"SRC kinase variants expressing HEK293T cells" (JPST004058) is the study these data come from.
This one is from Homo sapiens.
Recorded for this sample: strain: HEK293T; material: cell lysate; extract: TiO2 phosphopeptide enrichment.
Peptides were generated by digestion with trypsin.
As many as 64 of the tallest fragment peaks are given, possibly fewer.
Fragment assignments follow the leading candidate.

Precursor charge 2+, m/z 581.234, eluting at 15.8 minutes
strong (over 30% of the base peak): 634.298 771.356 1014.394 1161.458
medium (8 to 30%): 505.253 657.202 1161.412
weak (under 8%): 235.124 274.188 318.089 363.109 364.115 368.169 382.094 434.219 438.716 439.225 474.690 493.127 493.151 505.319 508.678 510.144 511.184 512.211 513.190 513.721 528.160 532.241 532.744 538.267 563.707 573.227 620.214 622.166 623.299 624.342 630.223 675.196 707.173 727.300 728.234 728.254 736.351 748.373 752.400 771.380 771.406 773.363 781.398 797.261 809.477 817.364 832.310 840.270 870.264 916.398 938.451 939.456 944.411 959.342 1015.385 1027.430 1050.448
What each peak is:
- y2, 274.188
- a2, 363.109
- y3, 434.219
- y4, 505.253
- b3-H2O, 510.144
- b3, 528.160
- precursor-H3PO4++, 532.241
- y5, 634.298
- b4, 657.202
- b5, 728.234
- y6, 771.356
- b6-H2O, 870.264
- y7, 1014.394
- precursor, 1161.458
Leading candidate: FY[Phospho]HEAC[Carbamidomethyl]VR
Probability: 0.99
Mods: phosphorylation on Y2 and carbamidomethylation on C6 | Molecular formula: C48H69N14O16PS | Theoretical neutral mass: 1160.4474 Da | Bond coverage: 6 of 7 | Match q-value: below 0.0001 | Observed mass: 1160.453 Da | Stretches of unproven order: V7-R8